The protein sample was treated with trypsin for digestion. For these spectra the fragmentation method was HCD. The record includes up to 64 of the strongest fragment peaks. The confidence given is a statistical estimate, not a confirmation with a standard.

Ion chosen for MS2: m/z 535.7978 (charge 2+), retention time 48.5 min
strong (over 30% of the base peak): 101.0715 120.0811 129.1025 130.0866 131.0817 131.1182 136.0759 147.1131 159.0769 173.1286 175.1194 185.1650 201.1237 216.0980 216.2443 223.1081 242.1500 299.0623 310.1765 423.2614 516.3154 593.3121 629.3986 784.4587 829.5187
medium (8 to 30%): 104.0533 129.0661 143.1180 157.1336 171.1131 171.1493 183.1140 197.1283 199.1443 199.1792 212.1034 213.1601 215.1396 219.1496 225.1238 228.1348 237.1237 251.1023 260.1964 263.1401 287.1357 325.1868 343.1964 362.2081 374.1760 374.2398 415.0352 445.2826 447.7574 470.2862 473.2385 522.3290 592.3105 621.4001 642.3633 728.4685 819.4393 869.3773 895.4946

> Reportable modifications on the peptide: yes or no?
No, nothing to report.

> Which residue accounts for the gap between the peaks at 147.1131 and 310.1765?
The match is tyrosine (Y): gap 163.0634, residue mass 163.0633.

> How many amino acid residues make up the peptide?
9 residues long.

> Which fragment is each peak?
101.0715 -> imm(Q), 129.1025 -> y_1-H2O, 130.0866 -> y_1-NH3, 131.0817 -> a_2, 136.0759 -> imm(Y), 147.1131 -> y_1, 159.0769 -> b_2, 287.1357 -> b_3, 310.1765 -> y_2, 362.2081 -> internal-YVV, 423.2614 -> y_3, 522.3290 -> y_4, 621.4001 -> y_5, 784.4587 -> y_6, 895.4946 -> y_7-NH3

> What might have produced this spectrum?
SAQYVVLYK
How sure: 99%

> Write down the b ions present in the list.
b2 and b3.